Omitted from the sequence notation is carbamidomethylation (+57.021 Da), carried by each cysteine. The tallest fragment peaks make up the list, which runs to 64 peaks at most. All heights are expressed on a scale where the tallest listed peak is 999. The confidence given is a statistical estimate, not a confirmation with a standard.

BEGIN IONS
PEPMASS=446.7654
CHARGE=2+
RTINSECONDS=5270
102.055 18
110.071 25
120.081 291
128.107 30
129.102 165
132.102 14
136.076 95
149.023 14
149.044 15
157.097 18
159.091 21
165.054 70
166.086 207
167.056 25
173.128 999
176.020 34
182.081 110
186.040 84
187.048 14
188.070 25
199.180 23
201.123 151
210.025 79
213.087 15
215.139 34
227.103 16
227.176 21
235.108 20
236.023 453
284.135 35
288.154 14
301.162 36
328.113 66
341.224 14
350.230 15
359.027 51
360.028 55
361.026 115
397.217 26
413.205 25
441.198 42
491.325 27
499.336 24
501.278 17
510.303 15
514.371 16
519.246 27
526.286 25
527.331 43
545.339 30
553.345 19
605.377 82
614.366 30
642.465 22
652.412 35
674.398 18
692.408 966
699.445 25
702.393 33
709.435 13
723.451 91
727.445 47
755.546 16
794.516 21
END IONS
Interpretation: SLSGRLLF, 99%
Calculated monoisotopic mass: 891.5178 Da
Precursor error: -1.7 ppm
Explained intensity: 56%
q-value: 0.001
Fragment assignments: immonium F (120.08), y1 (166.09), a2 (173.13), internal LL-CO (199.18), b2 (201.12), internal LL (227.18), b3 (288.15), internal SGR (301.16), b5 (501.28), y5 (605.38), b6 (614.37), y6-H2O (674.40), y6 (692.41), a7 (699.45), b7-H2O (709.44), b7 (727.45)

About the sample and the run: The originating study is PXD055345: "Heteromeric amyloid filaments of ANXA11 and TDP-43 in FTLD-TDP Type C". This sample is of Homo sapiens origin. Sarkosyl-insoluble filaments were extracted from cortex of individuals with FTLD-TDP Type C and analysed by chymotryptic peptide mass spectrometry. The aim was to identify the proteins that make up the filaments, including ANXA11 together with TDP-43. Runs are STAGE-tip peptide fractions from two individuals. Conditions of this sample: material: prefrontal cortex, sarkosyl-insoluble filament extract; clinical group: FTLD-TDP type C; extract: sarkosyl-insoluble, chymotrypsin digest; fraction: 2. Protein cleavage by chymotrypsin. The instrument in this experiment was Q Exactive Plus; ions were fragmented by HCD.